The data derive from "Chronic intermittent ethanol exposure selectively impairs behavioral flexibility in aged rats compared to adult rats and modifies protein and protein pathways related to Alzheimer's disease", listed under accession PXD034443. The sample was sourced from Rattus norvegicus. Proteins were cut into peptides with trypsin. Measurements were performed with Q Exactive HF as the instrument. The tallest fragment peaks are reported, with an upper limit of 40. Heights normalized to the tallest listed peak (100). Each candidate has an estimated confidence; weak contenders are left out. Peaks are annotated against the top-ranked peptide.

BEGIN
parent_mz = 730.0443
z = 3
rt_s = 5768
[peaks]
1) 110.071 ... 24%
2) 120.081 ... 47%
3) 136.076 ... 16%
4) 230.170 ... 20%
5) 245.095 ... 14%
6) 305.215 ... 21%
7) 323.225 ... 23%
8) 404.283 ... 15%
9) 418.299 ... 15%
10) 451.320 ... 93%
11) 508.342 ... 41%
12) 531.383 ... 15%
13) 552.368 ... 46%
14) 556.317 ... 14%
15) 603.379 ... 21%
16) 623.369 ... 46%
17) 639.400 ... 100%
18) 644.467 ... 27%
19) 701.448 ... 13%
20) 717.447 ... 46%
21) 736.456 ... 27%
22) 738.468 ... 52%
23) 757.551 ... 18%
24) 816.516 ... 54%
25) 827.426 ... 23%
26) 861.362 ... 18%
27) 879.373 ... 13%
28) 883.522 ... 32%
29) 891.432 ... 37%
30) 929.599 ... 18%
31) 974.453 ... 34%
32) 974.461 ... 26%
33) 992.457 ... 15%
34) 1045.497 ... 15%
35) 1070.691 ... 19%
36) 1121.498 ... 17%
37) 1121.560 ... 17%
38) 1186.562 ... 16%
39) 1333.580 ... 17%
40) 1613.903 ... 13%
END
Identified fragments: y1 +K[+304.2071] = 451.32 | y2 +T = 552.37 | y3 +S = 639.40 | y4 +V = 738.47 | b8 = 879.37 | b9 +L = 992.46 | b10 +E = 1121.50 | b8-18 = 861.36 | b9-18 = 974.45 | b12-18 = 1333.58 | imm F = 120.08 | cleaved tag = 305.22
Best candidate: VGESFEETLEETVVSTK[+304.2071]
Confidence: strong
Monoisotopic mass: 2187.1119 Da
Bond coverage: 7 of 16
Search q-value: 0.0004
Organism: Rattus norvegicus
Observed mass: 2187.111 Da
Order taken from the database: V1-T8, E11-V13